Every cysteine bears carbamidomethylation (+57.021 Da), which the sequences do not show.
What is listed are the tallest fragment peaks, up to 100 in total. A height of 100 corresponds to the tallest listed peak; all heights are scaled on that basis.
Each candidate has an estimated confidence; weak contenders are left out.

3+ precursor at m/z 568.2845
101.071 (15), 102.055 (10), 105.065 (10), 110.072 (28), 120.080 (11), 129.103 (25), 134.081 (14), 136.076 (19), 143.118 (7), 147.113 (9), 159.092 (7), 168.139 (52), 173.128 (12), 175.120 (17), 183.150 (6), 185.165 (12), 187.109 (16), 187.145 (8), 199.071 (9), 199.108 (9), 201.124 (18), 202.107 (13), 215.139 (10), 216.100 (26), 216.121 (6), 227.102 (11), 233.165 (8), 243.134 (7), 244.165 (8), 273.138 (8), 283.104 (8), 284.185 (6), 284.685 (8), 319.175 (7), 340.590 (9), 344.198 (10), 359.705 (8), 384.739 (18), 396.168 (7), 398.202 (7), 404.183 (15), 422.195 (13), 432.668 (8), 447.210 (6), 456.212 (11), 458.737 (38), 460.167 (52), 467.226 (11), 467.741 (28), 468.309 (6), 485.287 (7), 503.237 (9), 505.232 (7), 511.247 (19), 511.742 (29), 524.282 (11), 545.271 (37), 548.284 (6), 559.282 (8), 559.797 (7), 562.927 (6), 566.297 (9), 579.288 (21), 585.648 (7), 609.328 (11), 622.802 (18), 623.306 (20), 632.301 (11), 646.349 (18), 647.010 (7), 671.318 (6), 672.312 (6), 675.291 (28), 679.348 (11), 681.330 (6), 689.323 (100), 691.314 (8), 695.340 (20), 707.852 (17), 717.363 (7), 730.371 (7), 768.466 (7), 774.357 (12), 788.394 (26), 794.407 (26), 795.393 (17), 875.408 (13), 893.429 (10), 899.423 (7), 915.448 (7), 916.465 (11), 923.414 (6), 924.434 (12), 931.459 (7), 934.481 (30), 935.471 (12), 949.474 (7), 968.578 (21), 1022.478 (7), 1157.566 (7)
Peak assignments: y1 +R (175.120), y3 +SG (319.175), y5 +PE (545.271), y5 2+ (273.138), y6 +S (632.301), y7 +G (689.323), y8 +V (788.394), y9 +Q (916.465), y9 2+ (458.737), b2 +SQ (216.100), b9 (915.448), y7-H2O (671.318), y9-NH3 (899.423), b2-NH3 (199.071), b4-H2O (398.202), Q immonium (101.071), E immonium (102.055)
Ranked matches: {"SQSLSIGNQVGSPESGR": "99%"}
Elemental formula: C68H115N23O28
Share of listed intensity explained: 24%
Backbone bonds with an ion: 8 of 16
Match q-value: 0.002
Precursor neutral mass: 1701.832 Da

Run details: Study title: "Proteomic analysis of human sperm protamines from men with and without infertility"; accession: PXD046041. The sample was obtained from Homo sapiens. Digestion of the proteins employed trypsin. The data come from Orbitrap Fusion Lumos.